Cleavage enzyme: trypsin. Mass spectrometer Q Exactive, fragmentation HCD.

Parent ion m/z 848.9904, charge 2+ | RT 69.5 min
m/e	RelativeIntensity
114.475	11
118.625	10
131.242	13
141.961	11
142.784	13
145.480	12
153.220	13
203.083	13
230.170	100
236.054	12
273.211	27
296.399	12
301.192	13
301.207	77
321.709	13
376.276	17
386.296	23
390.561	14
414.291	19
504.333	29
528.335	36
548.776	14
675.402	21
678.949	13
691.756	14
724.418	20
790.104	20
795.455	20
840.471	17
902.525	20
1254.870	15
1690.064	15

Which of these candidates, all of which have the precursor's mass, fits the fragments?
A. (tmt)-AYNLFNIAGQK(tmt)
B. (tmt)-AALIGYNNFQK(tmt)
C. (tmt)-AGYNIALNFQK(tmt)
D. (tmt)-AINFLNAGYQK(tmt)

Final answer: D, (tmt)-AINFLNAGYQK(tmt). Matched b and y ions: 3 for A, 3 for B, 3 for C and 9 for D.

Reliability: 0.99
Marked peaks: 376.276 -> y1, 504.333 -> y2, 724.418 -> y4, 795.455 -> y5, 301.207 -> b1, 414.291 -> b2, 528.335 -> b3, 675.402 -> b4, 902.525 -> b6, 273.211 -> a1, 386.296 -> a2, 840.471 -> prec-NH3^2, 230.170 -> tag ion